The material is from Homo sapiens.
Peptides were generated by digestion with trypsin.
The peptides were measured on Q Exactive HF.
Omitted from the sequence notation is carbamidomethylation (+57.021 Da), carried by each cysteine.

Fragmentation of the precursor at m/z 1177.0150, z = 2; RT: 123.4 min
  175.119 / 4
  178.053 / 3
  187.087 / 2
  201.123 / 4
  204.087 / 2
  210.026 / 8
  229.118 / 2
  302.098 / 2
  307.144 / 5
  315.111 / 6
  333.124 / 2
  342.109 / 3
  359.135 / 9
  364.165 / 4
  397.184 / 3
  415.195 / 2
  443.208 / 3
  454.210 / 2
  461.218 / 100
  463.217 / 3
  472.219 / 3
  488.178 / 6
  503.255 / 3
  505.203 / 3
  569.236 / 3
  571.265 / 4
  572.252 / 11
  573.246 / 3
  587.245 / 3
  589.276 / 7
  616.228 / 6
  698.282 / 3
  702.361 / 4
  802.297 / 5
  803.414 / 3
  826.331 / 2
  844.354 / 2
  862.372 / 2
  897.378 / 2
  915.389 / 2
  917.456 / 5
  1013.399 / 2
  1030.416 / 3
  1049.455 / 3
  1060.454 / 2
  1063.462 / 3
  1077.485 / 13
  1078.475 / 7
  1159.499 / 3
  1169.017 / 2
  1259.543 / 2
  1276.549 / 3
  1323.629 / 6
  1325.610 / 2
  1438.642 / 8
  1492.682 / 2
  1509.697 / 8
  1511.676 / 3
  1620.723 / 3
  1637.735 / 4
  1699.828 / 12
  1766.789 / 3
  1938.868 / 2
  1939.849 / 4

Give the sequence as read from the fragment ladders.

The precursor has m/z 1177.0150 and charge 2+, which gives a neutral mass of 2352.015 Da.

Here is the y series, read from the C-terminus and starting from water plus a proton (19.018):
y2 307.144: +288.126 = a gap (could be C(+57.02) + K, in either order)
y3 364.165: +57.021 = G
y4 461.218: +97.053 = P
y5 589.276: +128.058 = Q
y6 702.361: +113.085 = L/I
y7 803.414: +101.053 = T
y8 917.456: +114.042 = N
y9 1077.485: +160.029 = C(+57.02)
y11 1323.629: +246.144 = a gap (could be F + V, in either order)
y12 1438.642: +115.013 = D
y13 1509.697: +71.055 = A
y15 1766.789: +257.092 = a gap (could be C(+57.02) + P, or E + Q, in either order)
From the last y ion to the whole peptide (MH+): 586.23 = a stretch that the mass alone does not identify

b series | from N-terminus | start H+ (1.007):
b2 229.118: +228.111 = a gap (could be D + L/I, or E + V, or M + P, in either order)
b3 415.195: +186.077 = W
b4 472.219: +57.024 = G
b5 587.245: +115.026 = D
b7 844.354: +257.109 = a gap (could be A + W, or E + Q, in either order)
b8 915.389: +71.035 = A
b9 1030.416: +115.027 = D
b11 1276.549: +246.133 = a gap (could be F + V, in either order)

What the steps support is (228.111 Da)WGD(257.109 Da)AD(246.133 Da)CNTLQPG(288.126 Da); they leave the rest open. L stands for leucine or isoleucine, which have the same mass.

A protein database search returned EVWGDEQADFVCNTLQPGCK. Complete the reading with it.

228.111 = EV (calculated 228.111)
257.109 = EQ (calculated 257.101)
246.133 = FV (calculated 246.137)
288.126 = C[+57.0215]K (calculated 288.126)
Its calculated mass is 2352.015 Da, and the precursor gives 2352.015.

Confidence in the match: 0.99
Fragment annotation: 201.123 is a2, 229.118 is b2, 302.098 is int GDE, 307.144 is y2, 315.111 is int PGC, 359.135 is int WGD, 364.165 is y3, 397.184 is b3-H2O, 415.195 is b3, 443.208 is y4-H2O, 454.210 is b4-H2O, 461.218 is y4, 472.219 is b4, 488.178 is int WGDE, 569.236 is b5-H2O, 572.252 is y5-NH3, 587.245 is b5, 589.276 is y5, 698.282 is b6-H2O, 702.361 is y6, 803.414 is y7, 826.331 is b7-H2O, 844.354 is b7, 897.378 is b8-H2O, 915.389 is b8, 917.456 is y8, 1013.399 is b9-NH3, 1030.416 is b9, 1060.454 is y9-NH3, 1077.485 is y9, 1259.543 is b11-NH3, 1276.549 is b11, 1323.629 is y11, 1438.642 is y12, 1492.682 is y13-NH3, 1509.697 is y13, 1620.723 is y14-NH3, 1637.735 is y14, 1766.789 is y15, 1938.868 is y17